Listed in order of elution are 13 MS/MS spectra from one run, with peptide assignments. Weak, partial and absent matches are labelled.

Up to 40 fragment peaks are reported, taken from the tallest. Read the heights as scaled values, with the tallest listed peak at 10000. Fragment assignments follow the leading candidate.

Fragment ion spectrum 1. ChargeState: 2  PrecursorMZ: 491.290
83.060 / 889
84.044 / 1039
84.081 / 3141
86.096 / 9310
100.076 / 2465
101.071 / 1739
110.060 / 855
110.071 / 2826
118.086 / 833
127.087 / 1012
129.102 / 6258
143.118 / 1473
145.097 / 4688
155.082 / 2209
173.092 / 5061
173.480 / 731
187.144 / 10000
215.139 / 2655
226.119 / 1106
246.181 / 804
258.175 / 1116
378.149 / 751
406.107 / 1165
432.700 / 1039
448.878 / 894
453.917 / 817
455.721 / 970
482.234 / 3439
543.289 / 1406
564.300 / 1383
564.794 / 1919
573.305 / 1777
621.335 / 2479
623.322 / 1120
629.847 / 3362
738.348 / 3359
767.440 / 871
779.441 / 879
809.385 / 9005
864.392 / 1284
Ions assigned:
  84.044 immonium E-H2O
  84.081 immonium K-NH3
  86.096 immonium L/I
  110.071 immonium H
  187.144 a2
  215.139 b2
  767.440 y7
  779.441 b7
Proposed sequence: TLEKGLHLA
Reliability: less likely
Also possible: nothing close

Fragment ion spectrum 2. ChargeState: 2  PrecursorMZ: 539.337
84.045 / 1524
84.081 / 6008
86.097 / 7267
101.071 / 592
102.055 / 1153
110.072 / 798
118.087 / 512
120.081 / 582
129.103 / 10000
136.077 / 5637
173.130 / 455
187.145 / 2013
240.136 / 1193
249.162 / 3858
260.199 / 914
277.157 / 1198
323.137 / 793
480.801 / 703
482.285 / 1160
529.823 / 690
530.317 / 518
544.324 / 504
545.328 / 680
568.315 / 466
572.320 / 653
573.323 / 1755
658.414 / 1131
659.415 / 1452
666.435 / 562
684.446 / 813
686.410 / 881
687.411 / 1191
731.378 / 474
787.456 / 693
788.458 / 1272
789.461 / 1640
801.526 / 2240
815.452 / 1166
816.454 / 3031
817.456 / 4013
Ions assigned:
  84.081 immonium K-NH3
  86.097 immonium L/I
  118.087 y1
  136.077 immonium Y
  249.162 a2
  277.157 b2
  480.801 b9²⁺
  801.526 y8
Proposed sequence: YIASKGVKLV
Reliability: about even
Also possible: nothing close

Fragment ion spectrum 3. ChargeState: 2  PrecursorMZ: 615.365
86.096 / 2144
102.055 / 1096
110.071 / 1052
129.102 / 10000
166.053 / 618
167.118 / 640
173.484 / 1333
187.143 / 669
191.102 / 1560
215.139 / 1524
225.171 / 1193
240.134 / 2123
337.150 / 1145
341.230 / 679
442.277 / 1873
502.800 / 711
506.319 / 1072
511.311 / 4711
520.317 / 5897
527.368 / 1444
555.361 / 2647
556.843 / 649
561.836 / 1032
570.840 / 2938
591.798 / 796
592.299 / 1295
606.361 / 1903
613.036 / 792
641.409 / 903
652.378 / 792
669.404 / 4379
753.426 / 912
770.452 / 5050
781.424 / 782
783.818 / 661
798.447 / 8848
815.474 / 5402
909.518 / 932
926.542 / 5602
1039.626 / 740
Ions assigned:
  86.096 immonium L/I
  102.055 immonium E
  187.143 int. TL-CO
  191.102 y2
  215.139 int. TL
  341.230 b3
  442.277 b4
  511.311 b9-H2O²⁺
  520.317 b9²⁺
  527.368 a5
  555.361 b5
  561.836 b10-H2O²⁺
  570.840 b10²⁺
  606.361 precursor-H2O²⁺
  641.409 a6
  652.378 b6-NH3
  669.404 b6
  770.452 a7
  781.424 b7-NH3
  798.447 b7
  909.518 b8-NH3
  926.542 b8
  1039.626 b9
Proposed sequence: RLATLNEKLTA
Reliability: almost certain
Also possible: nothing close
Calculated monoisotopic mass: 1228.7139 Da | Intensity explained: 66% | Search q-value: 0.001 | Protein: Protein BRICK1 (BRK1, Q8WUW1)

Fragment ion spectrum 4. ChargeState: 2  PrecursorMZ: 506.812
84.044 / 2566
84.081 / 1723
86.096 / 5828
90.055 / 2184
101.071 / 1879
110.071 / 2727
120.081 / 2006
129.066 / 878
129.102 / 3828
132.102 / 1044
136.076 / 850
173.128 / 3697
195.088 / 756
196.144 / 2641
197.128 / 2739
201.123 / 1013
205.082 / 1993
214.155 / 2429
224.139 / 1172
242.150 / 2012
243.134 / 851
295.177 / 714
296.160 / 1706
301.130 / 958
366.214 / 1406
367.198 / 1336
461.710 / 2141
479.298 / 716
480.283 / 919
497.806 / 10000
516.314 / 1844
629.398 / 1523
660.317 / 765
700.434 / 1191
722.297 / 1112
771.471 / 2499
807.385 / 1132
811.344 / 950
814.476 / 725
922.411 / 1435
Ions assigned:
  84.044 immonium Q-NH3
  84.081 immonium K-NH3
  86.096 immonium L/I
  101.071 a1
  132.102 y1
  214.155 a2
  224.139 b2-H2O
  242.150 b2
  243.134 y2-NH3
  295.177 b3-H2O
  296.160 b3-NH3
  366.214 b4-H2O
  367.198 b4-NH3
  479.298 b5-H2O
  480.283 b5-NH3
  497.806 precursor-H2O²⁺
  516.314 y4
  629.398 y5
  700.434 y6
  771.471 y7
Proposed sequence: QLAALKQQL
Reliability: almost certain
Also possible: nothing close
Calculated monoisotopic mass: 1011.6077 Da | Intensity explained: 56% | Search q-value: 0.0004 | Protein: Dynactin subunit 2 (DCTN2, Q13561)

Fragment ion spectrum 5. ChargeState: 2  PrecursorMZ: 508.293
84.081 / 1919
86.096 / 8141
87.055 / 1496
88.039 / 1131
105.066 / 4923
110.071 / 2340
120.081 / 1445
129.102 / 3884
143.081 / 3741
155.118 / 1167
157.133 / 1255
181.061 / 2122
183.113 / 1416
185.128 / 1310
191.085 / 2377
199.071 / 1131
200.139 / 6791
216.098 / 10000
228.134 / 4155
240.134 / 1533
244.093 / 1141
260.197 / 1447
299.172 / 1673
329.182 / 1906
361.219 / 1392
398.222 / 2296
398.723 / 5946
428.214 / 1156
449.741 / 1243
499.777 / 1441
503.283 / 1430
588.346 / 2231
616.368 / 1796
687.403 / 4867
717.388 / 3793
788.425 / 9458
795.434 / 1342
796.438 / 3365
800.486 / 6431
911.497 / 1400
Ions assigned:
  84.081 immonium K-NH3
  86.096 immonium L/I
  87.055 immonium N
  199.071 b2-NH3
  216.098 b2
  260.197 y2
  299.172 int. ALN
  329.182 b3
  428.214 int. ALNE
  499.777 precursor-NH3²⁺
  503.283 y4
  616.368 y5
  687.403 y6
  800.486 y7
Proposed sequence: SQIALNEKL
Reliability: almost certain
Also possible: nothing close
Calculated monoisotopic mass: 1014.5710 Da | Intensity explained: 38% | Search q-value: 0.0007 | Protein: Eukaryotic translation initiation factor 3 subunit F (EIF3F, O00303)

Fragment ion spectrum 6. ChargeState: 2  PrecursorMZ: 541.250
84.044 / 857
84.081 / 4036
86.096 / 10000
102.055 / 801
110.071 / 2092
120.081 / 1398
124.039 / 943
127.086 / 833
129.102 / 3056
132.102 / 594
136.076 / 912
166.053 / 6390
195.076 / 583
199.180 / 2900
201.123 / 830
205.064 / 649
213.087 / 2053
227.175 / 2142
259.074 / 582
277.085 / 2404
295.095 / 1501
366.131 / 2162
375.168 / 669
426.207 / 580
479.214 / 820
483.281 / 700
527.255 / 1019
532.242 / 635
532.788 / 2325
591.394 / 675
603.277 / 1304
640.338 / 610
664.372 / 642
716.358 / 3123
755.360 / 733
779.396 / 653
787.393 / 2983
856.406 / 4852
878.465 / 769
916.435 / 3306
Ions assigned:
  84.044 immonium E-H2O
  84.081 immonium K-NH3
  86.096 immonium L/I
  102.055 immonium E
  166.053 y1
  277.085 y2-H2O
  295.095 y2
  366.131 y3
  375.168 b3
  479.214 y4
  532.242 precursor-H2O²⁺
  603.277 b5
  716.358 b6
  787.393 b7
  916.435 b8
Proposed sequence: KMDDLLAEM[Oxidation]
Reliability: almost certain
Also possible: nothing close
Calculated monoisotopic mass: 1080.4831 Da | Intensity explained: 55% | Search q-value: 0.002 | Protein: Peroxisomal targeting signal 1 receptor (PEX5, P50542)
Looks chimeric with: ILTDITGHNV (2+), giving b2 227.175, y4 426.207, y5 527.255, y6 640.338, y7 755.360, y8 856.406

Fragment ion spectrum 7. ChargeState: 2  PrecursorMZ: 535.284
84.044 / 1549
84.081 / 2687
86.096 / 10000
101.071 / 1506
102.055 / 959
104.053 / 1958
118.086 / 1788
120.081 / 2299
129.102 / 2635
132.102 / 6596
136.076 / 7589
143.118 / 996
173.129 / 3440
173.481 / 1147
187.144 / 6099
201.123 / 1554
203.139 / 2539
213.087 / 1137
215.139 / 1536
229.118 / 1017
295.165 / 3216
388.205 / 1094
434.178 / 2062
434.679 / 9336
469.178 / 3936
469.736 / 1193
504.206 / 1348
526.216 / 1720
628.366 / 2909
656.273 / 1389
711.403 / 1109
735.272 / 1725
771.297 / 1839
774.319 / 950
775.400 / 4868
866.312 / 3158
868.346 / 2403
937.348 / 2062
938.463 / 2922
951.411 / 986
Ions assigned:
  84.044 immonium E-H2O
  84.081 immonium K-NH3
  86.096 immonium L/I
  102.055 immonium E
  104.053 immonium M
  132.102 y1
  136.076 immonium Y
  295.165 y2
  388.205 b7²⁺
  469.736 b8²⁺
  628.366 b6
  711.403 b7-CH4SO
  775.400 b7
  938.463 b8
Proposed sequence: KISEGLM[Oxidation]YL
Reliability: highly likely
Also possible: nothing close
Calculated monoisotopic mass: 1068.5525 Da | Intensity explained: 45% | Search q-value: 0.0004 | Protein: Glypican-2 (GPC2, Q8N158)

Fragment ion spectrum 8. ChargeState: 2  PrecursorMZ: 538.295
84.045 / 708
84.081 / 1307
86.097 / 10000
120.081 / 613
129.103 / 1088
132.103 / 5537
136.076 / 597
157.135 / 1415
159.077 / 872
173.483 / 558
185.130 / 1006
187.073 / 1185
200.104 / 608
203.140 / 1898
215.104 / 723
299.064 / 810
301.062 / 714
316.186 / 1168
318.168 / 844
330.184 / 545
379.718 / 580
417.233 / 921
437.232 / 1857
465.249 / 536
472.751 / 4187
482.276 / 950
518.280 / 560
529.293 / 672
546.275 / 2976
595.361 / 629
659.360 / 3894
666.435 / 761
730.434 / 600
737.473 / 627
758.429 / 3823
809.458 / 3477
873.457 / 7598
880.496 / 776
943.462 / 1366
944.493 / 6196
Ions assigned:
  84.045 immonium E-H2O
  86.097 immonium L/I
  132.103 y1
  159.077 int. DA-CO
  185.130 y2-H2O
  187.073 int. DA
  203.140 y2
  318.168 y3
  379.718 b6²⁺
  417.233 b3
  437.232 b7²⁺
  472.751 b8²⁺
  482.276 b4-CH4SO
  518.280 a4
  529.293 precursor-H2O²⁺
  546.275 b4
  659.360 y6
  730.434 a6
  758.429 b6
  809.458 b7-CH4SO
  873.457 b7
  880.496 b8-CH4SO
  944.493 b8
Proposed sequence: RIM[Oxidation]EVIDAI
Reliability: more likely than not
Also possible: RIM[Oxidation]EIVDAI [less likely]

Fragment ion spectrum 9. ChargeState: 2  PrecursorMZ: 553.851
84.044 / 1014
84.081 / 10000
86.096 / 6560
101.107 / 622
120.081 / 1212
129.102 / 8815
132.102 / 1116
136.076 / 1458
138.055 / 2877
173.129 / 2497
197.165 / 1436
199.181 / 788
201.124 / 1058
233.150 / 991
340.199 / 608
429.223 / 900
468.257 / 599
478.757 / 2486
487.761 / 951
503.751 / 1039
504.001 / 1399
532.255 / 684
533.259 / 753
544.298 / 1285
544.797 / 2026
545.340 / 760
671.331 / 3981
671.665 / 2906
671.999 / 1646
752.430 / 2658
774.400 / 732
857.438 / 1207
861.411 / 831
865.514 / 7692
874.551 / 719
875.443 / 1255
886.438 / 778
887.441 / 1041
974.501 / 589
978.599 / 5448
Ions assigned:
  84.081 immonium K-NH3
  86.096 immonium L/I
  101.107 a1
  132.102 y1
  136.076 immonium Y
  233.150 y2
  545.340 precursor-NH3²⁺
  752.430 y6
  865.514 y7
  874.551 b7
  978.599 y8
Proposed sequence: KLLSRYLTL
Reliability: almost certain
Also possible: nothing close
Calculated monoisotopic mass: 1105.6859 Da | Intensity explained: 45% | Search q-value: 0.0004 | Protein: Cytoplasmic FMR1-interacting protein 1 (CYFIP1, Q7L576)

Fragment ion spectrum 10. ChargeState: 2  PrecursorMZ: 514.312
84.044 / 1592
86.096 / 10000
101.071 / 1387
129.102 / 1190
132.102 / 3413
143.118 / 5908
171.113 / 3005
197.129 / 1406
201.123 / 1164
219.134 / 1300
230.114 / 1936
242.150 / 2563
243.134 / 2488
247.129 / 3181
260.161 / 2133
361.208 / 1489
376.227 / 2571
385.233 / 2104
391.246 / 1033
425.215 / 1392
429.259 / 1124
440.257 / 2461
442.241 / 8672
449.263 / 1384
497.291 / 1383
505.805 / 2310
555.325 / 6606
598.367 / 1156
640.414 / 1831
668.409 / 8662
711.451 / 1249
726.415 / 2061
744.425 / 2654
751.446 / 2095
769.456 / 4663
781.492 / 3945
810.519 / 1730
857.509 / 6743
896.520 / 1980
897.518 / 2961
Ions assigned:
  84.044 immonium E-H2O
  86.096 immonium L/I
  132.102 y1
  143.118 a2
  171.113 b2
  243.134 int. LE
  247.129 y2
  391.246 b7²⁺
  429.259 y7²⁺
  640.414 a6
  668.409 b6
  726.415 y6-H2O
  744.425 y6
  781.492 b7
  857.509 y7
  896.520 b8
Proposed sequence: GLLERVIDL
Reliability: more likely than not
Also possible: nothing close

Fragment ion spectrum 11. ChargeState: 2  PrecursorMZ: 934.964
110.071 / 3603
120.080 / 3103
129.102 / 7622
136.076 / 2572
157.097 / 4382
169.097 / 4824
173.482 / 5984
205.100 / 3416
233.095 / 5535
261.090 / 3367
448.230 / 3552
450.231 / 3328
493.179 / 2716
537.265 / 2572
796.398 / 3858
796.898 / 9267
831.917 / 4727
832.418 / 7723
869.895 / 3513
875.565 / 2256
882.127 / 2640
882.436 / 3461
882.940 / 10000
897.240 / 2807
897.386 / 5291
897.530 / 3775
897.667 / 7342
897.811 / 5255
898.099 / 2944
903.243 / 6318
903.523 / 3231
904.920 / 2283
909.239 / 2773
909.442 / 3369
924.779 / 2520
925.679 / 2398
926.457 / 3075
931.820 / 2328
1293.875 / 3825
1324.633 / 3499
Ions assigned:
  120.080 immonium F
  205.100 a2
  233.095 b2
  493.179 b4
  796.398 b14²⁺
  831.917 b15²⁺
  832.418 b15²⁺+i
  882.436 b16²⁺
  926.457 precursor-NH3²⁺
  1324.633 b11
Proposed sequence: TMMEVFLQEKSPAVATS
Reliability: highly likely
Also possible: nothing close
Calculated monoisotopic mass: 1867.9060 Da | Intensity explained: 25% | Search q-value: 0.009 | Protein: Ubiquitin-associated protein 2-like (UBAP2L, Q14157)

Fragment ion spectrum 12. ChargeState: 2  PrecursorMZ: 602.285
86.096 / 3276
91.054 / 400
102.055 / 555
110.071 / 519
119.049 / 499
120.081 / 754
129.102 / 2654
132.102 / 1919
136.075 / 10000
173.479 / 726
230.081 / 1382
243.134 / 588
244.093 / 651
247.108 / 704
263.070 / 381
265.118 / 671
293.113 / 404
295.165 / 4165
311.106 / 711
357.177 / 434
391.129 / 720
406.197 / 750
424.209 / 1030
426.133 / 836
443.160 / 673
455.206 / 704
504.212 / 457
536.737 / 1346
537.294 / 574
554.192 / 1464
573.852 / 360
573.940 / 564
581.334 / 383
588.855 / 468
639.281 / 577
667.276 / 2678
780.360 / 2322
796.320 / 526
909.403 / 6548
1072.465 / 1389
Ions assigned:
  86.096 immonium L/I
  102.055 immonium E
  132.102 y1
  136.075 immonium Y
  243.134 int. IE
  244.093 int. DQ
  247.108 b2-CH4SO
  263.070 int. M[Oxidation]D
  265.118 int. EY-CO
  293.113 int. EY
  295.165 y2
  311.106 b2
  357.177 int. DQI
  391.129 int. M[Oxidation]DQ
  406.197 y3-H2O
  424.209 y3
  426.133 b3
  504.212 int. M[Oxidation]DQI
  537.294 y4
  554.192 b4
  639.281 a5
  667.276 b5
  780.360 b6
  909.403 b7
  1072.465 b8
Proposed sequence: YM[Oxidation]DQIIEYL
Reliability: almost certain
Also possible: nothing close
Calculated monoisotopic mass: 1202.5529 Da | Intensity explained: 79% | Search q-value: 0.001 | Protein: Protein patched homolog 1 (PTCH1, Q13635)

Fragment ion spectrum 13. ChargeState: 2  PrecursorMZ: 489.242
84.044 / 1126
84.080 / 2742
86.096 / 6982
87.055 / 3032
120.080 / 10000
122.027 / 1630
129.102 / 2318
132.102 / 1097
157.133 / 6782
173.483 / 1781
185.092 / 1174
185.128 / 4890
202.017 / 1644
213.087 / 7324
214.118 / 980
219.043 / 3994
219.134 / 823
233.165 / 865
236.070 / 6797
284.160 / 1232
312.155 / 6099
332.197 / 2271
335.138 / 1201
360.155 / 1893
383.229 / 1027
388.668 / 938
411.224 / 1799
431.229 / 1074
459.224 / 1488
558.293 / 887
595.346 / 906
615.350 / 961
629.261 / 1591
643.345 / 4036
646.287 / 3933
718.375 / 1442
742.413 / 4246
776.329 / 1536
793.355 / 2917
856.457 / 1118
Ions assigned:
  86.096 immonium L/I
  87.055 immonium N
  120.080 immonium F
  122.027 y1
  157.133 a2
  185.092 int. PD-CO
  185.128 b2
  213.087 int. PD
  214.118 int. VN
  219.043 y2-NH3
  236.070 y2
  312.155 int. PDV
  332.197 b3
  335.138 y3
  360.155 int. FPD
  411.224 int. PDVV
  459.224 int. FPDV
  615.350 a6
  629.261 y6-NH3
  643.345 b6
  646.287 y6
  742.413 b7
  776.329 y7-NH3
  793.355 y7
  856.457 b8
Proposed sequence: ALFPDVVNC
Reliability: almost certain
Also possible: nothing close
Calculated monoisotopic mass: 976.4688 Da | Intensity explained: 82% | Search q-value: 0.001 | Protein: AP-1 complex subunit beta-1 (AP1B1, Q10567)

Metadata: Taxon: Homo sapiens. Experimental condition: run type: fraction series; strain: SK-N-MC expressing HLA-A*02:01; material: cells; health: Ewing sarcoma; treatment: interferon gamma; dose: 100 IU/mL; time: 24 h; extract: HLA class I peptides (bb7.2 immunoprecipitation); fraction: 7. Measurement was carried out with no protease digestion. Instrument and fragmentation method: Orbitrap Fusion, HCD.